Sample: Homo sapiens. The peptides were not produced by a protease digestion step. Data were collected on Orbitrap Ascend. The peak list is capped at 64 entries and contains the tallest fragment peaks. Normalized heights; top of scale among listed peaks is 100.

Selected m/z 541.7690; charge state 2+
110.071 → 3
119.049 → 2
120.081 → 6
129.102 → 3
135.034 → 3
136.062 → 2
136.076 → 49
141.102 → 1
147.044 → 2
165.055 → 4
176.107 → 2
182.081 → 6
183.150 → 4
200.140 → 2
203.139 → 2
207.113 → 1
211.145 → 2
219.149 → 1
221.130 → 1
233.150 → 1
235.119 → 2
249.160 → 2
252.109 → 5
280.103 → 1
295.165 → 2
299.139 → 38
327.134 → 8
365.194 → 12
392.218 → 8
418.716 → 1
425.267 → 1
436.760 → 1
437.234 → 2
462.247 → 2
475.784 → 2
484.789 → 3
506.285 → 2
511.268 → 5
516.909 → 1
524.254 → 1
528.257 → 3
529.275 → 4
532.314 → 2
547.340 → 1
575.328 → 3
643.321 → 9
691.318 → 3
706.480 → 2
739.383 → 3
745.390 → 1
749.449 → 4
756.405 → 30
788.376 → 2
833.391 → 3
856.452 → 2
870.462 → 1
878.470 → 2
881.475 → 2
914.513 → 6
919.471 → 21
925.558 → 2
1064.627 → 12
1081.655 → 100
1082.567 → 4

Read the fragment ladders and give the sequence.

The precursor m/z of 541.7690 at charge 2+ translates to a neutral mass of 1081.523 Da.

Take water plus a proton (19.018) as the start and read the y series from the C-terminus:
y1 182.081: +163.063 = Y
y2 295.165: +113.084 = L/I
y3 392.218: +97.053 = P
y4 529.275: +137.057 = H
y5 643.321: +114.046 = N
y6 756.405: +113.084 = L/I
y7 919.471: +163.066 = Y
MH+ minus the last y ion: 163.06 = Y

Stepping through the b ions from the N-terminus, beginning from a proton (1.007):
b2 327.134: +326.127 = maybe Y + Y
b ion 691.318: +364.184 = an unread stretch
b ion 788.376: +97.058 = P
From the end of the b ladder to the whole peptide (MH+, less water): 276.14 = maybe L/I + Y; order not shown

We match the spectrum to YYINHPLY, calculated mass 1081.523 Da. The steps do not tell L from I, so the letters chosen there are not shown by the ladders.

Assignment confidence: 0.99
Fragment annotation: immonium H 110.07, immonium Y 136.08, y1 182.08, internal-PL-CO 183.15, internal-PL 211.15, internal-HP 235.12, internal-NH 252.11, y2 295.17, a2 299.14, b2 327.13, internal-INH 365.19, y3 392.22, internal-INHP 462.25, y4-H2O 511.27, internal-YINH 528.26, y4 529.28, y5 643.32, b5 691.32, y6-NH3 739.38, y6 756.41, b6 788.38, y7 919.47